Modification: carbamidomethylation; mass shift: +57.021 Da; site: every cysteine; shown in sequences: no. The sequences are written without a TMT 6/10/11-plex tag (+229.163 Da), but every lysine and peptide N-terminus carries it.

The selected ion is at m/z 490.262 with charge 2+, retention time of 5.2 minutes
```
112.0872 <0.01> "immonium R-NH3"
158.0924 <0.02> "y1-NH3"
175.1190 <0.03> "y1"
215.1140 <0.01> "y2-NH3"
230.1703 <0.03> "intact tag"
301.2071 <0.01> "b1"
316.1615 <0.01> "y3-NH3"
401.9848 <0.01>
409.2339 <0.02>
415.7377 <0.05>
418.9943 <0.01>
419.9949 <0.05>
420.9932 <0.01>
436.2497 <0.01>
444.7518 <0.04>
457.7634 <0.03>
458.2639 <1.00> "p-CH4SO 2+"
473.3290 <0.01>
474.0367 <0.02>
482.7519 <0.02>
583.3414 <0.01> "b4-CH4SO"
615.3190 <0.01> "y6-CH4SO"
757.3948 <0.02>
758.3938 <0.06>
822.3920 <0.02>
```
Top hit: AAM[Oxidation]QTGR
Match confidence: 90%
Could also be: none found
PTMs: oxidation on M3 | Calculated mass: 978.5120 Da | Matched intensity: 75% | Backbone bonds with an ion: 2 of 6

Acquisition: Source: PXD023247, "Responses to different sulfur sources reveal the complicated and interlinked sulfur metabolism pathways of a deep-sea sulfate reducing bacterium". The sample material stems from Oceanidesulfovibrio marinus. Sample details: run type: fraction series; strain: CS1; material: cells. Proteins were digested with trypsin. Spectra were recorded on Q Exactive Plus using HCD fragmentation.